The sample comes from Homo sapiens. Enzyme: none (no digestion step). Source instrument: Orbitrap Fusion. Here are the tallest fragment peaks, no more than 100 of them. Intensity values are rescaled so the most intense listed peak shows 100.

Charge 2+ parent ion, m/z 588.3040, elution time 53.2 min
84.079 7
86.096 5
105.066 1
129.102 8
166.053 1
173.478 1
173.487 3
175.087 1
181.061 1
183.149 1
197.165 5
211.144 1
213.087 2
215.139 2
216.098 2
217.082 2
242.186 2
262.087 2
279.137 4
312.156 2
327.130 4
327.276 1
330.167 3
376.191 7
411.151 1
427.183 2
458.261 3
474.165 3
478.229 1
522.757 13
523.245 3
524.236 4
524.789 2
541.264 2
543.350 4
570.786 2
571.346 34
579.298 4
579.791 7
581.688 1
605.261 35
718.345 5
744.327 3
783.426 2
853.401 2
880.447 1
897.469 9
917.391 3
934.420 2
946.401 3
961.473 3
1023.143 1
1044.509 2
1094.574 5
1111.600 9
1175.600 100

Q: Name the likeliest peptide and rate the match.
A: KISELPDNM[+15.9949]L (very strong)

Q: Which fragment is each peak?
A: Imm-L/I (86.096); y2-CH4SO (215.139); b2 (242.186); y2 (279.137); internal ISE-H2O (312.156); internal PDN (327.130); internal ISE (330.167); b4 (458.261); internal PDNM[+15.9949] (474.165); b9²⁺ (522.757); y5-CH4SO (541.264); a5 (543.350); b5 (571.346); p-H2O²⁺ (579.298); p-NH3²⁺ (579.791); y5 (605.261); y6 (718.345); b7 (783.426); b8-NH3 (880.447); b8 (897.469); y8-NH3 (917.391); y8 (934.420); b9 (1044.509); p (1175.600)